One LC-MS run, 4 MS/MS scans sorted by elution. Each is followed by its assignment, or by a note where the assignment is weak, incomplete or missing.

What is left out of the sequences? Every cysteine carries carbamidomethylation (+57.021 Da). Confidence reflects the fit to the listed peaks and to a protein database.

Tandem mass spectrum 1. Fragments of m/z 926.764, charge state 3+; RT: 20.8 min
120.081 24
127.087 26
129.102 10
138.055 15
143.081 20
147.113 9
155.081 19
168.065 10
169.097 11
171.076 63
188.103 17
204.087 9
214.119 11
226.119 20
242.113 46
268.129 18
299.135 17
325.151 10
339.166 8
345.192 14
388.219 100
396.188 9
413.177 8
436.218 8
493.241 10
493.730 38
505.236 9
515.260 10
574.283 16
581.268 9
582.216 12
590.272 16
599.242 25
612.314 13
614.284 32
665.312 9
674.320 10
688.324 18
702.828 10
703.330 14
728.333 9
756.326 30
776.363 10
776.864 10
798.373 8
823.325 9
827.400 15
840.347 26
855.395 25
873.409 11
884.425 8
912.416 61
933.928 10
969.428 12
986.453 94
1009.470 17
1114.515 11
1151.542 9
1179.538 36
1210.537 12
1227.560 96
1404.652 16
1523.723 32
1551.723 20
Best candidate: GGP[Oxidation]GERGEVGPP[Oxidation]GPAGFP[Oxidation]GAP[Oxidation]GQNGEP[Oxidation]GAK
P(correct): 0.65
Close rivals: nothing close
Peaks accounted for:
120.081 24 imm F
127.087 26 GP-CO internal
129.102 10 y1-H2O
138.055 15 ?
143.081 20 GP[Oxidation]-CO internal
147.113 9 y1
155.081 19 GP internal
168.065 10 ?
169.097 11 PA internal
171.076 63 GP[Oxidation] internal
188.103 17 ?
204.087 9 ?
214.119 11 ?
226.119 20 GPA internal
242.113 46 P[Oxidation]GA internal
268.129 18 GPP[Oxidation] internal
299.135 17 P[Oxidation]GQ internal
325.151 10 GPP[Oxidation]G internal
339.166 8 P[Oxidation]GPA internal
345.192 14 ?
388.219 100 y4
396.188 9 P[Oxidation]GPAG internal
413.177 8 P[Oxidation]GQN internal
436.218 8 PP[Oxidation]GPA internal
493.241 10 PP[Oxidation]GPAG internal
493.730 38 y10²⁺
505.236 9 b11²⁺
515.260 10 ?
574.283 16 y6
581.268 9 b13-H2O²⁺
582.216 12 ?
590.272 16 b13²⁺
599.242 25 P[Oxidation]GQNGE internal
612.314 13 ?
614.284 32 y13²⁺
665.312 9 b15-H2O²⁺
674.320 10 b15²⁺
688.324 18 y7
702.828 10 b16²⁺
703.330 14 b16²⁺ iso1
728.333 9 a8
756.326 30 b8
776.363 10 b17²⁺
776.864 10 b17²⁺ iso1
798.373 8 y8-H2O
823.325 9 ?
827.400 15 a9
840.347 26 ?
855.395 25 b9
873.409 11 y9
884.425 8 a10
912.416 61 b10
933.928 10 y20²⁺
969.428 12 y10-NH3
986.453 94 y10
1009.470 17 b11
1114.515 11 y12
1151.542 9 a13
1179.538 36 b13
1210.537 12 y13-NH3
1227.560 96 y13
1404.652 16 b16
1523.723 32 a17
1551.723 20 b17

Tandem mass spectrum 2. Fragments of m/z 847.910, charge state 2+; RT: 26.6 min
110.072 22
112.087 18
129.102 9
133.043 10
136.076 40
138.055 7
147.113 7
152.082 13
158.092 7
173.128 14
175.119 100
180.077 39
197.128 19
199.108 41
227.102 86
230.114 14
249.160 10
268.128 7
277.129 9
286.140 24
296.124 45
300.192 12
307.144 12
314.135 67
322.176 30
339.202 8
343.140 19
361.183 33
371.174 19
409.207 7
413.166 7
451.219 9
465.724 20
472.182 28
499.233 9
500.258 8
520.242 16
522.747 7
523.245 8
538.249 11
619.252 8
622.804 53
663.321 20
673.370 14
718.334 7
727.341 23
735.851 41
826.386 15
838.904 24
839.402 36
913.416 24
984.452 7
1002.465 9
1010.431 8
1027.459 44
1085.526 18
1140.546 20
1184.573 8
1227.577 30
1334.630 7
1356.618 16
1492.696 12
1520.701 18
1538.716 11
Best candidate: unidentified

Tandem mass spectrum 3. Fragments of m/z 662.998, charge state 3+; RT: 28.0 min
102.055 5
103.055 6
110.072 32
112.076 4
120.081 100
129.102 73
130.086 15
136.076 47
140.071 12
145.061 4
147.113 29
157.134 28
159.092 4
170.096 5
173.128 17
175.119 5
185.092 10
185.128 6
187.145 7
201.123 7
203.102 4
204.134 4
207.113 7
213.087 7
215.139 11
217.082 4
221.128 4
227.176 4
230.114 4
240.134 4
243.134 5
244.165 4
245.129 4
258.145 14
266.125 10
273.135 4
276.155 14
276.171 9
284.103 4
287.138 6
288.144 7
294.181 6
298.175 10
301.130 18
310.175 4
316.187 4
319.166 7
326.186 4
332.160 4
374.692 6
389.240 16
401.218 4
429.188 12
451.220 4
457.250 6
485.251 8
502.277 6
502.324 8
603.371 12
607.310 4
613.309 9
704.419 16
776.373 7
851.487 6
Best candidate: ALYHQYTDGSFTTILEK
P(correct): 0.99
Close rivals: nothing close
Peaks accounted for:
102.055 5 imm E
103.055 6 ?
110.072 32 imm H
112.076 4 ?
120.081 100 imm F
129.102 73 y1-H2O
130.086 15 y1-NH3
136.076 47 imm Y
140.071 12 ?
145.061 4 GS internal
147.113 29 y1
157.134 28 a2
159.092 4 ?
170.096 5 ?
173.128 17 ?
175.119 5 ?
185.092 10 TT-H2O internal
185.128 6 b2
187.145 7 TI-CO internal
201.123 7 ?
203.102 4 TT internal
204.134 4 ?
207.113 7 ?
213.087 7 ?
215.139 11 TI internal
217.082 4 TD internal
221.128 4 ?
227.176 4 IL internal
230.114 4 ?
240.134 4 ?
243.134 5 LE internal
244.165 4 ?
245.129 4 ?
258.145 14 y2-H2O
266.125 10 HQ internal
273.135 4 YH-CO internal
276.155 14 y2
276.171 9 ?
284.103 4 ?
287.138 6 ?
288.144 7 ?
294.181 6 ?
298.175 10 TTI-H2O internal
301.130 18 YH internal
310.175 4 ?
316.187 4 TTI internal
319.166 7 ?
326.186 4 ?
332.160 4 ?
374.692 6 ?
389.240 16 y3
401.218 4 ?
429.188 12 YHQ internal
451.220 4 ?
457.250 6 ?
485.251 8 b4
502.277 6 ?
502.324 8 y4
603.371 12 y5
607.310 4 ?
613.309 9 b5
704.419 16 y6
776.373 7 b6
851.487 6 y7

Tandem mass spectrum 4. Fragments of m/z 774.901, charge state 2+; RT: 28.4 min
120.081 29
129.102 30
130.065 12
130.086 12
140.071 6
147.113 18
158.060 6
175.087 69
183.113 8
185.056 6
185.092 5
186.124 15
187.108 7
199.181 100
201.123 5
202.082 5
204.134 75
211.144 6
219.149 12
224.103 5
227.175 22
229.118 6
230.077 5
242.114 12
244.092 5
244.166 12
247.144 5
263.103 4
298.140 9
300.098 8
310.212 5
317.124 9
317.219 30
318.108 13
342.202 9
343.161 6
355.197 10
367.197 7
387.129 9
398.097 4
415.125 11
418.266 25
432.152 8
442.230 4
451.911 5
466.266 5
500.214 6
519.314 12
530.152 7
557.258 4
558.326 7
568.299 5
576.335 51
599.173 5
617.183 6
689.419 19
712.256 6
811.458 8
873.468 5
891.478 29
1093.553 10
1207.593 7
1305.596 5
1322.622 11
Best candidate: LLDNW[Oxidation]DSLGTTLGK
P(correct): 0.90
Close rivals: nothing close
Peaks accounted for:
120.081 29 ?
129.102 30 y1-H2O
130.065 12 ?
130.086 12 y1-NH3
140.071 6 ?
147.113 18 y1
158.060 6 ?
175.087 69 ?
183.113 8 SL-H2O internal
185.056 6 ?
185.092 5 ?
186.124 15 y2-H2O
187.108 7 y2-NH3
199.181 100 a2
201.123 5 SL internal
202.082 5 DN-CO internal
204.134 75 y2
211.144 6 ?
219.149 12 ?
224.103 5 ?
227.175 22 b2
229.118 6 LD internal
230.077 5 DN internal
242.114 12 ?
244.092 5 ?
244.166 12 ?
247.144 5 ?
263.103 4 ?
298.140 9 ?
300.098 8 ?
310.212 5 ?
317.124 9 NW[Oxidation] internal
317.219 30 y3
318.108 13 W[Oxidation]D internal
342.202 9 b3
343.161 6 LDN internal
355.197 10 ?
367.197 7 ?
387.129 9 ?
398.097 4 ?
415.125 11 ?
418.266 25 y4
432.152 8 DNW[Oxidation] internal
442.230 4 ?
451.911 5 ?
466.266 5 ?
500.214 6 ?
519.314 12 y5
530.152 7 ?
557.258 4 ?
558.326 7 y6-H2O
568.299 5 ?
576.335 51 y6
599.173 5 ?
617.183 6 ?
689.419 19 y7
712.256 6 ?
811.458 8 ?
873.468 5 y9-H2O
891.478 29 y9
1093.553 10 y10
1207.593 7 y11
1305.596 5 y12-NH3
1322.622 11 y12

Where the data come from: Sample from Equus caballus. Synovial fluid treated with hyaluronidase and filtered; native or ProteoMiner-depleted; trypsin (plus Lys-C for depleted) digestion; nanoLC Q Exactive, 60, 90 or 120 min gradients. Recorded for this sample: material: synovial fluid; extract: ProteoMiner depleted. Proteolysis was carried out with trypsin. Instrument used: Q Exactive.